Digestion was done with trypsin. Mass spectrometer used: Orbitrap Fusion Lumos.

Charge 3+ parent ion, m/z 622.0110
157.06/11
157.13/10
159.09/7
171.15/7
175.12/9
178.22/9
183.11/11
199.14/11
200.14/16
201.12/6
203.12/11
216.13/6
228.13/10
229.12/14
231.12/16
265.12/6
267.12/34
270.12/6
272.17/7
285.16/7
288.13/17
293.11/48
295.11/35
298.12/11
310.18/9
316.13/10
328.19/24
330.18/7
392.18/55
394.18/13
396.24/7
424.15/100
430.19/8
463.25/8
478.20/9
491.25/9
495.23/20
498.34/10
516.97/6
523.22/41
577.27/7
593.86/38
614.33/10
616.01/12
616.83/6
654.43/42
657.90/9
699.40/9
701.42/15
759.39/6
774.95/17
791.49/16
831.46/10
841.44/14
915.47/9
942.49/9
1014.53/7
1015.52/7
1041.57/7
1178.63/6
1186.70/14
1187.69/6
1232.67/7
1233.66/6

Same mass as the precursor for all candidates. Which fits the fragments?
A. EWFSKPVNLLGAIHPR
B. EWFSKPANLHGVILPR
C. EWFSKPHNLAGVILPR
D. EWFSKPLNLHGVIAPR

It's B: EWFSKPANLHGVILPR. Match counts for b and y ions: 8 for A, 12 for B, 10 for C and 8 for D.

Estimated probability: 99%
Assignments:
y1: 175.12
y2: 272.17
y4: 498.34
y6: 654.43
y7: 791.49
y7^2+: 396.24
y11: 1186.70
y11^2+: 593.86
y12^2+: 657.90
y13^2+: 701.42
y14^2+: 774.95
y14^3+: 516.97
b2: 316.13
b2-H2O: 298.12
a2: 288.13
parent-H2O^3+: 616.01
Imm-W: 159.09